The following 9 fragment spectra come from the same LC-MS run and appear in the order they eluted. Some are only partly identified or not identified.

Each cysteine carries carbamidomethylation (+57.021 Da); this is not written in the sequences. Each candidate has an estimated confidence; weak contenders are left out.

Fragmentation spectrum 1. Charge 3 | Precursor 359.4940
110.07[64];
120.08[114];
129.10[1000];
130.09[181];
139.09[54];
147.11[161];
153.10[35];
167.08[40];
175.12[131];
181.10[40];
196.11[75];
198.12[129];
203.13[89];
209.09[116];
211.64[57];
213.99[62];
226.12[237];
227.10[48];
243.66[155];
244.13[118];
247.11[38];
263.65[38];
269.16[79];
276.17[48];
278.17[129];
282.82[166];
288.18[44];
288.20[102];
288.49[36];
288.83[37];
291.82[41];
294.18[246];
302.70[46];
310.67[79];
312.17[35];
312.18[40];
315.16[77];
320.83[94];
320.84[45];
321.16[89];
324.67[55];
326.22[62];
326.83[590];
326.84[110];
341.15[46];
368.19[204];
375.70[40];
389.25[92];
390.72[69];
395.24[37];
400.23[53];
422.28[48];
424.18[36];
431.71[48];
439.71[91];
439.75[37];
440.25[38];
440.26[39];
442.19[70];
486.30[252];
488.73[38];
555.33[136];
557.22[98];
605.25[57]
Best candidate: DKDT(ph)DKFK
Probability correct: 99%
Runners-up: none close
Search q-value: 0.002
Peak identities: y(1)-H2O 129.10 | p-H3PO4+++ 326.83 | y(2) 294.18 | b(2)-H2O 226.12 | y(6)-H3PO4++ 368.19 | y(1)-NH3 130.09 | y(1) 147.11 | b(2) 244.13 | immonium F 120.08 | b(5)-H3PO4 557.22 | y(3)-NH3++ 203.13 | y(4)++ 269.16 | y(5)-H3PO4++ 310.67 | b(4)-H3PO4 442.19 | y(3)++ 211.64 | b(2)-NH3 227.10 | y(3) 422.28 | y(2)-H2O 276.17 | b(3)-H2O 341.15

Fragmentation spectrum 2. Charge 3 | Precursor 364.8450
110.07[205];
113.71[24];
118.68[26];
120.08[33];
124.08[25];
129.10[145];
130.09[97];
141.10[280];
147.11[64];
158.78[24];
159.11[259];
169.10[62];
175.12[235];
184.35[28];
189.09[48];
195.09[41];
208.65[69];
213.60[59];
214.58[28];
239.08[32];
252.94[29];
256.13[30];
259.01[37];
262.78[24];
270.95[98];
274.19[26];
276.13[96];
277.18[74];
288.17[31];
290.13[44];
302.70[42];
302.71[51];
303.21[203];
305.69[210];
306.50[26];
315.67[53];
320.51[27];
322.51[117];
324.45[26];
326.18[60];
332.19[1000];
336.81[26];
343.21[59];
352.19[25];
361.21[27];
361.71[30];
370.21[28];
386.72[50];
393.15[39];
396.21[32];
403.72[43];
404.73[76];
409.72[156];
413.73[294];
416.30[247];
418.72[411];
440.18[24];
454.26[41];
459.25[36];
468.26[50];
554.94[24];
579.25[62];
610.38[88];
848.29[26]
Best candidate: S(ph)VSEGHLKR
Probability correct: 70%
Runners-up: SVS(ph)EGHLKR, probability 30%
Localization is not certain.
Peak identities (top candidate): p-H3PO4+++ 332.19 | y(7)++ 413.73 | y(3) 416.30 | y(1) 175.12 | y(5)++ 305.69 | immonium H 110.07 | y(2) 303.21 | y(5) 610.38 | y(7)-H2O++ 404.73 | y(4)++ 277.18 | y(3)++ 208.65 | b(6)-H3PO4 579.25 | b(2)-H3PO4 169.10 | b(6)-H3PO4++ 290.13 | int(GH) 195.09 | y(8)-H2O++ 454.26 | a(2) 239.08 | b(3)-H3PO4 256.13 | y(6)++ 370.21 | y(6)-H2O++ 361.21

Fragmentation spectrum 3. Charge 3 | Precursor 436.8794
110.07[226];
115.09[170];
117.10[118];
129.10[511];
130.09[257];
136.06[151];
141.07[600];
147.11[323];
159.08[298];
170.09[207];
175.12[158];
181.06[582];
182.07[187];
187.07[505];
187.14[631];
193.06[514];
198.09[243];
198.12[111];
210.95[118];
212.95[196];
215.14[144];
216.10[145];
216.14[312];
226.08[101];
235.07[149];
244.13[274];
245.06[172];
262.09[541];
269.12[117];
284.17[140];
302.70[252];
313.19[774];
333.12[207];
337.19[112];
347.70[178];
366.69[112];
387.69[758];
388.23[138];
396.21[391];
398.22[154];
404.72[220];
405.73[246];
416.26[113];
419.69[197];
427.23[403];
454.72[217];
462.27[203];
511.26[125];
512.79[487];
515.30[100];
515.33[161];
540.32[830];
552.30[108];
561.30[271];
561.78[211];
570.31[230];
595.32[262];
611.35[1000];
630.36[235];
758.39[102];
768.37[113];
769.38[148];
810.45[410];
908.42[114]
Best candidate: ADTISKS(ph)ELHK
Probability correct: 85%
Runners-up: ADTIS(ph)KSELHK, probability 15%
Localization is not certain.
Peak identities (top candidate): y(1)-H2O 129.10 | b(2) 187.07 | y(9)-H3PO4++ 512.79 | y(7)-H3PO4 810.45 | y(1) 147.11 | a(2) 159.08 | y(5)-H3PO4 595.32 | y(1)-NH3 130.09 | y(7)-H3PO4++ 405.73 | y(10)-H3PO4++ 570.31 | immonium H 110.07 | y(7)++ 454.72 | y(9)++ 561.78 | y(8)-H3PO4++ 462.27 | y(2) 284.17 | y(8)++ 511.26 | y(7) 908.42

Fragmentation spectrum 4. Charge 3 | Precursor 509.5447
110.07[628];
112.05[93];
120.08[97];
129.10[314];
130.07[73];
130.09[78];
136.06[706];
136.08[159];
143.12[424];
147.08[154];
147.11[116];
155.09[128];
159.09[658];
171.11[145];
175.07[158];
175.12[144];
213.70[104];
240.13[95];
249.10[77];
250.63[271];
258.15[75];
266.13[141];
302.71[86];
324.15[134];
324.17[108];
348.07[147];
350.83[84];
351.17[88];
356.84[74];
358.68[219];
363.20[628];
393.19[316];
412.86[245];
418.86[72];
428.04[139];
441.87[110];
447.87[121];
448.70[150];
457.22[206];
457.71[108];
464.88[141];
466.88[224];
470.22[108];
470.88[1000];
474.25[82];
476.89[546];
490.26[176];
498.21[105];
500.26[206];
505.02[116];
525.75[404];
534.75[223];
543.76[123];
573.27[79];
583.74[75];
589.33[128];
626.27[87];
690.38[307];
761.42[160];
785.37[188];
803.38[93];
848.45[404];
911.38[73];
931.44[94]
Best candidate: SSWHQSS(ph)FHSTR
Probability correct: 85%
Runners-up: SSWHQS(ph)SFHSTR, probability 15%
Localization is not certain.
Peak identities (top candidate): immonium W 159.09 | y(3) 363.20 | immonium H 110.07 | p-H3PO4+++ 476.89 | y(4)++ 250.63 | y(9)-H3PO4++ 534.75 | y(6)-H3PO4++ 358.68 | y(4) 500.26 | b(2) 175.07 | a(2) 147.08 | y(1) 175.12 | y(5)++ 324.17 | a(4) 470.22 | b(4) 498.21 | immonium F 120.08 | y(8)-H3PO4 931.44 | y(7)-H3PO4 803.38 | b(5) 626.27 | y(9)++ 583.74
Looks chimeric with: GLSATVTGGQK, 2+, precursor 509.78. Ions: y(1) 147.11 | b(2) 171.11 | b(3) 258.15 | y(5) 490.26 | y(6) 589.33 | y(7) 690.38 | y(8) 761.42 | y(9) 848.45

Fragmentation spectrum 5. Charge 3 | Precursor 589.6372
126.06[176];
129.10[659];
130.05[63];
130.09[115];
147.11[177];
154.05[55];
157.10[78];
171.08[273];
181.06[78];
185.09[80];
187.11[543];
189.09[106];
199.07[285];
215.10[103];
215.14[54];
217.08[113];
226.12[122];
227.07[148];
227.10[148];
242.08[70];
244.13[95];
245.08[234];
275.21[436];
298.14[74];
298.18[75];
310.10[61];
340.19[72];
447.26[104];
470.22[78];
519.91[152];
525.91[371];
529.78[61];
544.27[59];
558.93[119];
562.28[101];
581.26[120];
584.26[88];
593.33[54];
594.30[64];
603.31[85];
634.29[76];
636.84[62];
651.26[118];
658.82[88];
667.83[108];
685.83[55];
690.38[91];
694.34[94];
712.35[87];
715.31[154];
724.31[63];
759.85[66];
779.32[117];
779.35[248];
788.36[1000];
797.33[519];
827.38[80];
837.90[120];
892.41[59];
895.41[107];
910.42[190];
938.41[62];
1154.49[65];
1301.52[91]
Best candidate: SPLVSPSKS(ph)LEEGTKK
Probability correct: 45%
Runners-up: SPLVSPS(ph)KSLEEGTKK, probability 35%; SPLVS(ph)PSKSLEEGTKK, probability 10%; SPLVSPSKSLEEGT(ph)KK, probability 5%
Localization is not certain.
Peak identities (top candidate): y(1)-H2O 129.10 | y(2) 275.21 | y(1) 147.11 | y(1)-NH3 130.09 | b(2) 185.09 | a(2) 157.10 | b(3) 298.18 | y(12)-H3PO4++ 636.84 | y(12)++ 685.83 | y(11)-H3PO4++ 593.33

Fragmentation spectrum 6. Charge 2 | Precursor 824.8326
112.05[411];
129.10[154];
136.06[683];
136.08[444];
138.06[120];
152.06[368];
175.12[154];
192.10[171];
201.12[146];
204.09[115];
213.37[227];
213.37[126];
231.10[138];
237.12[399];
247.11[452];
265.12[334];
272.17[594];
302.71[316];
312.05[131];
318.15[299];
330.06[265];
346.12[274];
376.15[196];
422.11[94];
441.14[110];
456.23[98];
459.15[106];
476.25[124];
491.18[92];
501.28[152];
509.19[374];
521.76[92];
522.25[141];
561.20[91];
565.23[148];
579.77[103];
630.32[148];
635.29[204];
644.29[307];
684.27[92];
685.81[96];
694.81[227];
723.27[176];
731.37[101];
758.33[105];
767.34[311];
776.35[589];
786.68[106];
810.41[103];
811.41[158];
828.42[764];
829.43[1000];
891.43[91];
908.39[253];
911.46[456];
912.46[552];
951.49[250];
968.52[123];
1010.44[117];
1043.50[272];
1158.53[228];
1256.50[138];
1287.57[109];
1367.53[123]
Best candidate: YTEDMT(ph)PTEQTPR
Probability correct: 99%
Runners-up: none close
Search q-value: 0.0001
Peak identities: y(7) 828.42 | y(2) 272.17 | y(8)-H3PO4 911.46 | b(2)-H2O 247.11 | immonium Y 136.08 | a(2) 237.12 | b(4) 509.19 | b(2) 265.12 | int(TED) 346.12 | b(3)-H2O 376.15 | b(6)-H3PO4 723.27 | y(1) 175.12 | y(4) 501.28 | y(5) 630.32 | y(7)-H2O 810.41 | y(6) 731.37 | y(8)-H3PO4++ 456.23 | y(9)-H3PO4++ 521.76 | b(4)-H2O 491.18

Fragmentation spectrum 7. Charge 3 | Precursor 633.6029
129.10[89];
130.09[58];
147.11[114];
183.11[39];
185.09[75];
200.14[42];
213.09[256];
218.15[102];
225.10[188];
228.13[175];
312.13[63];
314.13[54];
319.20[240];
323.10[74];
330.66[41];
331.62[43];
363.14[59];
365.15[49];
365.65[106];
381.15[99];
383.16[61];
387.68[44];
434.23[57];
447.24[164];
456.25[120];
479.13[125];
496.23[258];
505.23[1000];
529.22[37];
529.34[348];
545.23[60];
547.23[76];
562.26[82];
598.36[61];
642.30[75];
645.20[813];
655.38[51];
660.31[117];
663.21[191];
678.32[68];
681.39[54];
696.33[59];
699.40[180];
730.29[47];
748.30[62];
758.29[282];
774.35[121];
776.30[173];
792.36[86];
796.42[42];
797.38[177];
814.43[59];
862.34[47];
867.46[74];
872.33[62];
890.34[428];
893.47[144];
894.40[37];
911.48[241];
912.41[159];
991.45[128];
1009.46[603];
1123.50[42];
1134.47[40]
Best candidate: SHSS(ph)PSLNPDTS(ph)PITAK
Probability correct: 95%
Runners-up: none close
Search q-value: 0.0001
Peak identities: y(9)++ 505.23 | b(6)-H2O 645.20 | y(9) 1009.46 | b(8) 890.34 | y(5) 529.34 | b(7)-H2O 758.29 | y(9)-H2O++ 496.23 | int(PD) 213.09 | y(9)-H3PO4 911.48 | y(3) 319.20 | b(6) 663.21 | b(2) 225.10 | y(7)-H3PO4 699.40 | y(7) 797.38 | int(LN) 228.13 | b(7) 776.30 | y(8) 912.41 | y(9)-H2O 991.45 | b(4) 479.13 | y(9)-H3PO4++ 456.25 | y(1) 147.11 | y(2) 218.15 | b(4)-H3PO4 381.15 | y(1)-H2O 129.10 | b(8)-H3PO4 792.36 | y(10)++ 562.26 | int(PS) 185.09 | b(6)-H2O++ 323.10 | b(7)-H3PO4 678.32 | b(3) 312.13 | a(7) 748.30 | b(8)-H2O 872.33 | y(6)-H3PO4 598.36 | y(6) 696.33 | y(8)-H3PO4 814.43 | y(1)-NH3 130.09 | int(PDT) 314.13 | a(8) 862.34 | y(10) 1123.50 | y(2)-H2O 200.14 | y(8)-H2O 894.40

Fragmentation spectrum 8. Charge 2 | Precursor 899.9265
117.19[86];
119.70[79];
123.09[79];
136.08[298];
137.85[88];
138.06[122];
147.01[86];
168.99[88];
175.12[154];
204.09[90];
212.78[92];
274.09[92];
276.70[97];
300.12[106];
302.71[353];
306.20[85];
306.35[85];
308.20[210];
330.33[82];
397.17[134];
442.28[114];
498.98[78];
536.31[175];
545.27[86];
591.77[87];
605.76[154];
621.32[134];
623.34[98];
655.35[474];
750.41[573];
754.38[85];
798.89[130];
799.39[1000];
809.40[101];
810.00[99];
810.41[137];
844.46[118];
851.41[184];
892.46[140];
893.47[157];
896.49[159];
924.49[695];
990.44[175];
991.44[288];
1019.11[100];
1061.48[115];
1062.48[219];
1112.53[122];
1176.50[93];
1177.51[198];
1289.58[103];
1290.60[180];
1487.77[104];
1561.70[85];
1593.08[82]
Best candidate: DSPPLLDAPAS(ph)PPQASR
Probability correct: 99%
Runners-up: none close
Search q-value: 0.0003
Peak identities: y(6) 655.35 | y(9) 990.44 | y(9)-H3PO4 M+1 893.47 | y(1) 175.12 | y(9)-H3PO4 892.46 | b(4) 397.17 | y(15)++ 798.89 | y(10) 1061.48 | b(3) 300.12 | y(12) 1289.58 | b(8) 809.40 | b(6) 623.34 | y(11) 1176.50

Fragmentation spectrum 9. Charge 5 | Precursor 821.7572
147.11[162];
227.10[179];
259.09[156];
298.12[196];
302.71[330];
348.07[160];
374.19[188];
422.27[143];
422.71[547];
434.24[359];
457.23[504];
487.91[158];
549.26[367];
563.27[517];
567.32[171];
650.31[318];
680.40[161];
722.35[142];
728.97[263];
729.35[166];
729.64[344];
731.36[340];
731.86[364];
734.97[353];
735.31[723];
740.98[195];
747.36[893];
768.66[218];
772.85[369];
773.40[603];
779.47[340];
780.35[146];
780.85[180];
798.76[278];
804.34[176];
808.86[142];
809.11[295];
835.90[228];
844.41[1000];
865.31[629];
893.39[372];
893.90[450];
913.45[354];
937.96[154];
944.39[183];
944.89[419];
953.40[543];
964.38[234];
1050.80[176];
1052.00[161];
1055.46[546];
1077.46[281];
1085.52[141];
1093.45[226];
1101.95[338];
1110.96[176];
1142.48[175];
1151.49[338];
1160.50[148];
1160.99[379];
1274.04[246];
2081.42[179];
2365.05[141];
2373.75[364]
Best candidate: EEMGHLMQAEDTSHHTAPMSVPEPHAATAS(ph)PPTDGTTR
Probability correct: 90%
Runners-up: none close
Peak identities: y(7) 747.36 | y(8)++ 422.71 | b(17)++ 953.40 | y(17)++ M+1 893.90 | b(17)-NH3++ 944.89 | b(21)++ M+1 1160.99 | y(17)++ 893.39 | y(5) 549.26 | y(15)-H3PO4++ M+1 731.86 | y(4) 434.24 | y(15)-H3PO4++ 731.36 | b(20)-H2O++ 1101.95 | b(21)-H2O++ 1151.49 | y(6) 650.31 | b(20)+++ 740.98 | y(7)++ 374.19 | b(17)-H2O++ 944.39 | y(15)++ M+1 780.85 | int(PE) 227.10 | b(20)++ 1110.96 | y(7)-H2O 729.35 | b(2) 259.09 | b(21)++ 1160.50 | y(15)++ 780.35 | y(11)-H3PO4 1085.52

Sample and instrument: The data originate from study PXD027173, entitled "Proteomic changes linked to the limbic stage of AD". Sampled organism(s): Homo sapiens. Sample details: material: brain tissue, hippocampal formation; clinical group: Alzheimer's disease (Braak stage III-IV); extract: Fe(III)-IMAC phosphopeptide enrichment. Digestion was done with trypsin. Instrument used: Q Exactive HF. Fragmentation used: HCD.